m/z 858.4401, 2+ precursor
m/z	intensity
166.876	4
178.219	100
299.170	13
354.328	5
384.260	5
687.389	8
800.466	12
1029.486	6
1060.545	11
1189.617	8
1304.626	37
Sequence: LANIDEEMLQK[GG]AAR
Probability: 90%
PTMs: a diglycine remnant of ubiquitin on K11 | Chemical formula: C71H122N22O25S | Calculated mass: 1714.8672 Da | Cleavages seen: 6 of 13 | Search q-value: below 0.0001 | Protein: Arginine--tRNA ligase, cytoplasmic (RARS1, P54136) | Taxon: Homo sapiens | Measured neutral mass: 1714.866 Da
Labelled peaks:
166.876	4	n/a
178.219	100	n/a
299.170	13	b3
354.328	5	n/a
384.260	5	n/a
687.389	8	y5
800.466	12	y6
1029.486	6	b9
1060.545	11	y8
1189.617	8	y9
1304.626	37	y10

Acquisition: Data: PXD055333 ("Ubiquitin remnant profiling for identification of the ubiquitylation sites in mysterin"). Sample from Homo sapiens. Sample conditions: strain: HEK293T; material: cells; genotype: mysterin ATPase mutant (K2426A/K2775A) overexpression; extract: K-ε-GG ubiquitin remnant peptide enrichment. Digestion enzyme: trypsin. Instrument: Orbitrap Fusion Lumos (fragmentation by HCD).